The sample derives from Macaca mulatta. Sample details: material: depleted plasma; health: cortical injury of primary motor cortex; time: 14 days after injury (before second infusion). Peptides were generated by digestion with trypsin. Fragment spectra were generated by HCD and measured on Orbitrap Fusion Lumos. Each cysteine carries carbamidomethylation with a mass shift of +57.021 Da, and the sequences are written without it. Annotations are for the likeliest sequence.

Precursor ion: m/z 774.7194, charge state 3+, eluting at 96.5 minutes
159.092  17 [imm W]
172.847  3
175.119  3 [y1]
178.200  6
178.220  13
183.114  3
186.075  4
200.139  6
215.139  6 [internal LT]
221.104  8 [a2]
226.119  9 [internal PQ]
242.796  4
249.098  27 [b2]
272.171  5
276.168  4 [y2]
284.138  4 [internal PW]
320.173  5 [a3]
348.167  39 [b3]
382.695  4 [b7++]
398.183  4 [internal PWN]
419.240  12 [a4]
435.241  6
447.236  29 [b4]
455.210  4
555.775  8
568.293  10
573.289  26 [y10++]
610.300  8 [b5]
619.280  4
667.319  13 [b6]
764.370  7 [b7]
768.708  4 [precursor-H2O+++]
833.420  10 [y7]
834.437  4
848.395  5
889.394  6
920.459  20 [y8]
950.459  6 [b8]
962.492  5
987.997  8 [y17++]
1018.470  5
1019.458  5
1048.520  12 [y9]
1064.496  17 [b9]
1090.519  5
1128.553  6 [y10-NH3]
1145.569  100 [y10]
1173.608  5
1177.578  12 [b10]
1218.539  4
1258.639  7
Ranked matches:
- [Gln->pyro-Glu]-QHVVYGPWNLPQSGYSHLTR: 99%
Mods: cyclisation to pyroglutamate on the N-terminus | Chemical formula: C107H152N30O29 | Mass error: +1.0 ppm | Share of listed intensity explained: 77% | Backbone bonds with an ion: 14 of 19 | From protein: Extracellular matrix protein 1 (ECM1, A0A5K1UPK1) | Protein's organism: Macaca mulatta | Residues the ladder does not order: Q1-H2, G14-L18